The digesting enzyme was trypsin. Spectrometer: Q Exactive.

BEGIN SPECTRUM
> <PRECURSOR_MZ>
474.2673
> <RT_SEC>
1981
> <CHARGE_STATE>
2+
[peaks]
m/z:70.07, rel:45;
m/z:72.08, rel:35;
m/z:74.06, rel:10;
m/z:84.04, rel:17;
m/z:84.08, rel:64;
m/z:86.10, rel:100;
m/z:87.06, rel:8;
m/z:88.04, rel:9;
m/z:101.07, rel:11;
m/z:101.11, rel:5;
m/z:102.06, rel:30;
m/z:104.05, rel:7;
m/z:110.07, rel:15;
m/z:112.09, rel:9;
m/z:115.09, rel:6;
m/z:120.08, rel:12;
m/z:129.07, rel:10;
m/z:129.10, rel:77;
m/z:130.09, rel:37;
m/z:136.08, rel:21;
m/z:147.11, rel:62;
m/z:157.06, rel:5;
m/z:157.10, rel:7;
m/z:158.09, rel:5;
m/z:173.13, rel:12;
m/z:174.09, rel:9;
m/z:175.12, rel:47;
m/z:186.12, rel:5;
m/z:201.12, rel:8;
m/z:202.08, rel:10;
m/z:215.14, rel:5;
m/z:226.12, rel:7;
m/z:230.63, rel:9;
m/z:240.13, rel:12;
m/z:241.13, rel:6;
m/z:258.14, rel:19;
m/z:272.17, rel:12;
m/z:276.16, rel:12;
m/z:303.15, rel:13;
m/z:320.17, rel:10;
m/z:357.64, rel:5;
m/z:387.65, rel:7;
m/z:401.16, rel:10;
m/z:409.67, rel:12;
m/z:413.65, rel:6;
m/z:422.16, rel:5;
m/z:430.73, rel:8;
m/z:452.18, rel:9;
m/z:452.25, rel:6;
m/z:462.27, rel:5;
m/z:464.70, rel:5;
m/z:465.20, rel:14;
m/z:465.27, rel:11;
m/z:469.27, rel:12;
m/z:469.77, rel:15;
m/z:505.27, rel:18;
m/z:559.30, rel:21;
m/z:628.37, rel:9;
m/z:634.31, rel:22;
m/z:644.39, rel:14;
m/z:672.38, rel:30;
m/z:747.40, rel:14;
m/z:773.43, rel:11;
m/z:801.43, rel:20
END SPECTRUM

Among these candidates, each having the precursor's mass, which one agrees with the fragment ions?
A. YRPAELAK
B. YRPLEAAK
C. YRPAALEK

Choose C, YRPAALEK.

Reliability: fairly confident
Fragment assignments:
ion	m/z
Imm-P	70.07
Imm-E-H2O	84.04
Imm-K-NH3	84.08
Imm-L/I	86.10
Imm-K	101.11
Imm-E	102.06
Imm-R-NH3	112.09
y1-H2O	129.10
y1-NH3	130.09
Imm-Y	136.08
y1	147.11
internal PAA	240.13
y2-H2O	258.14
y2	276.16
b2-NH3	303.15
b2	320.17
precursor-H2O^2+	465.27
b5	559.30
y6	628.37
a6	644.39
b6	672.38
a7	773.43
b7	801.43